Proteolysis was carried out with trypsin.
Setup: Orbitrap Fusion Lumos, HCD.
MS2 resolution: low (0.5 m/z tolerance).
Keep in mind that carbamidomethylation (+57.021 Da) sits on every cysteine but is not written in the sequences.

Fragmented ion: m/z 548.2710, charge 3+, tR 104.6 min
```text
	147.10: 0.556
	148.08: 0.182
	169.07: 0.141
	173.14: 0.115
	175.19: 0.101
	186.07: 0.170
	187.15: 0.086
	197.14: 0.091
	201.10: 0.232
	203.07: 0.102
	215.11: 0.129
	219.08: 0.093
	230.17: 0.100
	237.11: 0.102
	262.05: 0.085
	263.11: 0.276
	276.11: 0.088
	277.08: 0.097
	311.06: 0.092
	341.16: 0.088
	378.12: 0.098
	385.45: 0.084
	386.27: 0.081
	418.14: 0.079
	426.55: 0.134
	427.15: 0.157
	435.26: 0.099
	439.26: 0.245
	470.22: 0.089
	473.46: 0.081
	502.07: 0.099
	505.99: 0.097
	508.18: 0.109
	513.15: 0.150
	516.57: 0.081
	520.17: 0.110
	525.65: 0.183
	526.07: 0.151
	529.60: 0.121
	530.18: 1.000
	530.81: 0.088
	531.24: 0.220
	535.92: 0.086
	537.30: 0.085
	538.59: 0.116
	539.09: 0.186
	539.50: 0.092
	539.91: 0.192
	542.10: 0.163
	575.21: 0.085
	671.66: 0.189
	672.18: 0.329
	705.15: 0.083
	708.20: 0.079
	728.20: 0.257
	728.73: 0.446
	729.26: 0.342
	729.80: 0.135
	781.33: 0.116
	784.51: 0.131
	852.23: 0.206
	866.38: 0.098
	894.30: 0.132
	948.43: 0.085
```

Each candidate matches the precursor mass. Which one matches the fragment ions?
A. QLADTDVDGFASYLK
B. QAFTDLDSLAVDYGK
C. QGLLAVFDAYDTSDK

C
Looking at matched b and y ions, we get 3 for A, 3 for B and 7 for C.

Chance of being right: 95%
Explained peaks:
147.10 → y1 +K
262.05 → y2 +D
728.20 → y6
186.07 → b2 +QG
539.91 → b10^2
169.07 → b2-17
729.26 → y13^2 or b7